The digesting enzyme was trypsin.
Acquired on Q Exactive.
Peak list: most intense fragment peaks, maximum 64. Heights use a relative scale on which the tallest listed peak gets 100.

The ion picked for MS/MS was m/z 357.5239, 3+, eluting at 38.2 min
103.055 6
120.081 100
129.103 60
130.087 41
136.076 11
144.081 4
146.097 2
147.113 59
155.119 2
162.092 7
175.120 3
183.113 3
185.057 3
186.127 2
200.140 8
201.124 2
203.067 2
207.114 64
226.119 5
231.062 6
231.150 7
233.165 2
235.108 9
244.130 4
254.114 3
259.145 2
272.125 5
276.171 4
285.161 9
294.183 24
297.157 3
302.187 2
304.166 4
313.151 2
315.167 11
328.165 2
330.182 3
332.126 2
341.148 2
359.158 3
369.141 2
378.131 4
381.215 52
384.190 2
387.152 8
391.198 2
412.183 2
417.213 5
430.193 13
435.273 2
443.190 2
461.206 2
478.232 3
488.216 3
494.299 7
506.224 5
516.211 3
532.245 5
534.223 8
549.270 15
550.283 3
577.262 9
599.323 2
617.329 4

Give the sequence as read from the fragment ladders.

With a charge of 3+, the precursor at m/z 357.5239 amounts to 1069.550 Da as a neutral molecule.

The y series is read from the C-terminus and starts from water plus a proton (19.018):
y1 147.113: +128.095 = K
y2 294.183: +147.070 = F
y3 381.215: +87.032 = S
y4 494.299: +113.084 = L/I
Step from the final y ion to the whole peptide (MH+): 576.26 = a stretch of undetermined residues

b ladder, starting at 1.007 for a proton, read from the N-terminus:
b2 200.140: +199.133 = tentatively A + K, order unknown
b3 315.167: +115.027 = D
b4 430.193: +115.026 = D
b5 577.262: +147.069 = F

That gives [199.133 Da]DDFLSFK; these steps do not settle the rest. Any L could be I.

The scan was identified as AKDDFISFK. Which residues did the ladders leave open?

AK weighs 199.132, for the gap of 199.133.
Whole peptide: calculated 1069.544 Da, measured 1069.550.

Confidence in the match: confident, 99%
Fragment ions: y1 at 147.113, y2 at 294.183, y3 at 381.215, y4 at 494.299, b2 at 200.140, b3 at 315.167, b4 at 430.193, b5 at 577.262, y1-H2O at 129.103, y1-NH3 at 130.087, y2-H2O at 276.171, b2-NH3 at 183.113, b3-H2O at 297.157, b4-H2O at 412.183, a5 at 549.270, internal IS at 201.124, internal DD-CO at 203.067, internal SF-CO at 207.114, internal DD at 231.062, internal SF at 235.108, internal KD at 244.130, internal KDD at 359.158, internal DDF at 378.131, internal KDDF at 506.224, imm(F) at 120.081